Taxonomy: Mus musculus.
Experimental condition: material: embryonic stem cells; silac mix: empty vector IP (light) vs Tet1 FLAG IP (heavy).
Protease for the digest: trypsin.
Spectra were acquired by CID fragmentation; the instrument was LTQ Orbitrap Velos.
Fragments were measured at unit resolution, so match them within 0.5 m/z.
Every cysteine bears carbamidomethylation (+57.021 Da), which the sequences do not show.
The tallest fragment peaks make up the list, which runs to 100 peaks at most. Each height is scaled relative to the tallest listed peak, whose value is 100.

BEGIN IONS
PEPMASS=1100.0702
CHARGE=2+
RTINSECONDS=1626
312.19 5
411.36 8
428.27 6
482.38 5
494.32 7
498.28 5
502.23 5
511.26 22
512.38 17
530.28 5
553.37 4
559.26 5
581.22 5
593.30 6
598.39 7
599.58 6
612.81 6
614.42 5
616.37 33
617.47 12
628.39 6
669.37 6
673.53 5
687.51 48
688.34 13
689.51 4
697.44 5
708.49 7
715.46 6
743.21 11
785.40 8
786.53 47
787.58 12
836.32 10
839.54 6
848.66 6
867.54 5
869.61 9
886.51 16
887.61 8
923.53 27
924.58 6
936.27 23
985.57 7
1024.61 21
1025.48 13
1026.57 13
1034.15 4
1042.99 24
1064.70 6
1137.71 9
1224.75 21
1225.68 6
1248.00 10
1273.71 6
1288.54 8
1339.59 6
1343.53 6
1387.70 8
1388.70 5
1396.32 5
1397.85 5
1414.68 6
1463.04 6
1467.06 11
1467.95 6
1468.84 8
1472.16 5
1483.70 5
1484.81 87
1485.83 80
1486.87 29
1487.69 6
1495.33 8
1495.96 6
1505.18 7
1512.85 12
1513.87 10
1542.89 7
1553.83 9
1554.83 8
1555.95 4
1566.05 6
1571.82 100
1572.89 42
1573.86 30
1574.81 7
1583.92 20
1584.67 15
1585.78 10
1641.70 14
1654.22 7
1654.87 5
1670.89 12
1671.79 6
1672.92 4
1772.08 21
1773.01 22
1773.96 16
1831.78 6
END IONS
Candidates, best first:
- DNVVTVSPYSLTHVAGPYNR[Label:13C(6)15N(4)] (prob. 0.99)
Modifications: a heavy SILAC label on R20; Molecular formula: C91[13C]6H149N23[15N]4O31; Theoretical neutral mass: 2198.0996 Da; Mass error: +12.0 ppm; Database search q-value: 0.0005; Protein match: Methylcytosine dioxygenase TET1 (Tet1, Q3URK3); Protein positions: 2018-2037; Taxon: Mus musculus; Observed mass: 2198.126 Da; Residues the ladder does not order: Y18-R20
Identified fragments: 559.26 y(4) | 616.37 y(5) | 687.51 y(6) | 786.53 y(7) | 923.53 y(8) | 1024.61 y(9) | 1137.71 y(10) | 1224.75 y(11) | 1387.70 y(12) | 1484.81 y(13) | 743.21 y(13)^2 | 1571.82 y(14) | 1670.89 y(15) | 836.32 y(15)^2 | 1772.08 y(16) | 886.51 y(16)^2 | 936.27 y(17)^2 | 985.57 y(18)^2 | 1042.99 y(19)^2 | 428.27 b(4) | 628.39 b(6) | 715.46 b(7) | 1512.85 b(14) | 1583.92 b(15) | 869.61 b(17)^2 | 598.39 y(5)-18 | 669.37 y(6)-18 | 1553.83 y(14)-18 | 312.19 b(3)-17 | 411.36 b(4)-17 | 511.26 b(5)-18 | 697.44 b(7)-18 | 1495.96 b(14)-17 | 617.47 y(5)+i | 688.34 y(6)+i | 787.58 y(7)+i | 924.58 y(8)+i | 1025.48 y(9)+i | 1225.68 y(11)+i | 1388.70 y(12)+i | 1485.83 y(13)+i | 1513.87 b(14)+i | 1572.89 y(14)+i | 1671.79 y(15)+i | 1773.01 y(16)+i